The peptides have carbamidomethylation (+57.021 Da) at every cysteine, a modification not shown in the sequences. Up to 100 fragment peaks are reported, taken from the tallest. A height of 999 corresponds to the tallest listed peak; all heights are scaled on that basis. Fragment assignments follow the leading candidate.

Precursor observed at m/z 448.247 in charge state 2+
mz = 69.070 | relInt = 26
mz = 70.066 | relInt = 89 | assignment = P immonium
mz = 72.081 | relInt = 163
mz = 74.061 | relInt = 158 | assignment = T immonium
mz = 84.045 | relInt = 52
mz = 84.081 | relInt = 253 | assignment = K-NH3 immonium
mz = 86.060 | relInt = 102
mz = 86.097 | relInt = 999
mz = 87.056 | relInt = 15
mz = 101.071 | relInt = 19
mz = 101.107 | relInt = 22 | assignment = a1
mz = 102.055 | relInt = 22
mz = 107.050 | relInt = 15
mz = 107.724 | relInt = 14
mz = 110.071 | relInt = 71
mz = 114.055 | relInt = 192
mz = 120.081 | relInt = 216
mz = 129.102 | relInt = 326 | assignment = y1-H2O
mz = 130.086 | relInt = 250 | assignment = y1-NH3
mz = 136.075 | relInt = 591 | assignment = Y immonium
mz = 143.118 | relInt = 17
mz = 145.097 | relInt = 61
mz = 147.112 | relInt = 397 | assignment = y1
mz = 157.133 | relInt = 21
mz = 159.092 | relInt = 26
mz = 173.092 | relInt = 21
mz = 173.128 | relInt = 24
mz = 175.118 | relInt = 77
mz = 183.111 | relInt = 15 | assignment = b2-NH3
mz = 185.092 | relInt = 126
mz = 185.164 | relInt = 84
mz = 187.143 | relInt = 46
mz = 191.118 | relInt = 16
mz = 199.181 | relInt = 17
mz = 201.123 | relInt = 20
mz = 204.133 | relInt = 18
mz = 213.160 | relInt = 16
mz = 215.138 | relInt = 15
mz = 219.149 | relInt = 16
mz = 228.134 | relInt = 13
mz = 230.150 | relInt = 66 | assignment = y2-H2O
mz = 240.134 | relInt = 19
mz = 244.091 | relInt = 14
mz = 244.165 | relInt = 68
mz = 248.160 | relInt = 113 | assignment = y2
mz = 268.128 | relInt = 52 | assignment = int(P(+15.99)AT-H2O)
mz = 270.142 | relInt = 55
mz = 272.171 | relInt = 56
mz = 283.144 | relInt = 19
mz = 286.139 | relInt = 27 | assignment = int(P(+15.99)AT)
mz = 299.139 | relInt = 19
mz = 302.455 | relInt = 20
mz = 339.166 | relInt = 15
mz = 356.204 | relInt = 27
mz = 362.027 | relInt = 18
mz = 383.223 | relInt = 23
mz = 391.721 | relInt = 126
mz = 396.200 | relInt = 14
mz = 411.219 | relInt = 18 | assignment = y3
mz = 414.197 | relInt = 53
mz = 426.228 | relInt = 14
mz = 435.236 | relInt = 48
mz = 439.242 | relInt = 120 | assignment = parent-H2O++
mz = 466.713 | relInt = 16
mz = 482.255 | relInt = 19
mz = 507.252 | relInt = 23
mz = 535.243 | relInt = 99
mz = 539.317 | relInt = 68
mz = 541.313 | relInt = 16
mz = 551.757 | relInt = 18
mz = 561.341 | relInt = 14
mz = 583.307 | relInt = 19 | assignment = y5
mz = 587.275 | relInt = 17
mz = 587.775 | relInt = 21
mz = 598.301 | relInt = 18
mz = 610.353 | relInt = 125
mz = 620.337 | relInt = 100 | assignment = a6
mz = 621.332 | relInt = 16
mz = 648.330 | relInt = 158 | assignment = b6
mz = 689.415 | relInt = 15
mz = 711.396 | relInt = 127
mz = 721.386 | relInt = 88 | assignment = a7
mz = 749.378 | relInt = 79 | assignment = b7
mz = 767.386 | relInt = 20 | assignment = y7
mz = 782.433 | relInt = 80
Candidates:
#1 KAP(+15.99)ATYTK [0.60]
#2 other [0.40]
Precursor neutral mass: 894.479 Da

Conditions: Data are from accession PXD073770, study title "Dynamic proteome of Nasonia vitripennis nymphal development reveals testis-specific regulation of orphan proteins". Sample origin: Nasonia vitripennis. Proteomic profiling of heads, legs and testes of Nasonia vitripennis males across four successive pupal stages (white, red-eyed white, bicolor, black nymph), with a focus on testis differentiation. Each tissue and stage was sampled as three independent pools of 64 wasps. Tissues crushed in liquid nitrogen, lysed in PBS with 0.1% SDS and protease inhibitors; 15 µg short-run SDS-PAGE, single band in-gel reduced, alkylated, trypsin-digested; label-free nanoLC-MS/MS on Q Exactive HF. Cleavage enzyme: trypsin. Spectra from Q Exactive HF.